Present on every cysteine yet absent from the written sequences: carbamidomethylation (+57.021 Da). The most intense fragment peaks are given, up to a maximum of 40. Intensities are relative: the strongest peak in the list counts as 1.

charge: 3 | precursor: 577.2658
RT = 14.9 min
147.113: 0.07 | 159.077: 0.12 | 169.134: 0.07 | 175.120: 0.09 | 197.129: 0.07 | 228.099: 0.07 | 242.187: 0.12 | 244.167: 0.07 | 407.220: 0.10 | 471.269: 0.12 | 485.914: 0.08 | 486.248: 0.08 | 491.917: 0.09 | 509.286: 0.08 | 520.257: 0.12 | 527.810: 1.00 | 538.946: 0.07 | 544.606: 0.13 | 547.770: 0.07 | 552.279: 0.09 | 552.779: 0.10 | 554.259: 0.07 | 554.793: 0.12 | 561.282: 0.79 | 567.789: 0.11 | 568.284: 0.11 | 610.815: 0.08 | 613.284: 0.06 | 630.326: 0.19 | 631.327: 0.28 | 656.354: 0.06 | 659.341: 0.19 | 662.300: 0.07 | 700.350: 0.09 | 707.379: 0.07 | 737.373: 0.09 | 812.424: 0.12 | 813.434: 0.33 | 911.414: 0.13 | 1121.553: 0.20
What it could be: {"SASS(ph)PVPGSSHFPHQK": 0.50, "SAS(ph)SPVPGSSHFPHQK": 0.40}
From protein: Zinc finger CCCH-type containing 12B (Zc3h12b, G3X9I7) | Species: Mus musculus | Measured neutral mass: 1728.776 Da
Peak assignments (top candidate):
147.113: 0.07 (y_1) | 159.077: 0.12 (b_2) | 169.134: 0.07 (unassigned) | 175.120: 0.09 (unassigned) | 197.129: 0.07 (unassigned) | 228.099: 0.07 (b_3-H2O) | 242.187: 0.12 (unassigned) | 244.167: 0.07 (unassigned) | 407.220: 0.10 (unassigned) | 471.269: 0.12 (unassigned) | 485.914: 0.08 (unassigned) | 486.248: 0.08 (unassigned) | 491.917: 0.09 (unassigned) | 509.286: 0.08 (y_4) | 520.257: 0.12 (unassigned) | 527.810: 1.00 (unassigned) | 538.946: 0.07 (unassigned) | 544.606: 0.13 (prec-H3PO4³⁺) | 547.770: 0.07 (unassigned) | 552.279: 0.09 (y_10-H2O²⁺) | 552.779: 0.10 (y_10-H2O²⁺ isotope) | 554.259: 0.07 (unassigned) | 554.793: 0.12 (unassigned) | 561.282: 0.79 (y_10²⁺) | 567.789: 0.11 (unassigned) | 568.284: 0.11 (unassigned) | 610.815: 0.08 (y_11²⁺) | 613.284: 0.06 (unassigned) | 630.326: 0.19 (unassigned) | 631.327: 0.28 (unassigned) | 656.354: 0.06 (y_5) | 659.341: 0.19 (y_12²⁺) | 662.300: 0.07 (unassigned) | 700.350: 0.09 (unassigned) | 707.379: 0.07 (unassigned) | 737.373: 0.09 (y_14-H3PO4²⁺) | 812.424: 0.12 (unassigned) | 813.434: 0.33 (unassigned) | 911.414: 0.13 (unassigned) | 1121.553: 0.20 (y_10)

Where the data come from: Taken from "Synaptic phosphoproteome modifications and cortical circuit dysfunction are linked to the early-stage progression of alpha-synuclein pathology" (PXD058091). Species of origin: Mus musculus. The sample: strain: C57; material: sensorimotor cortex homogenate; treatment: alpha-synuclein preformed fibrils; time: 3 months post-injection; extract: phosphopeptide enrichment (PolyMAC). Protease: trypsin. Run on Orbitrap Fusion Lumos, fragmented with HCD.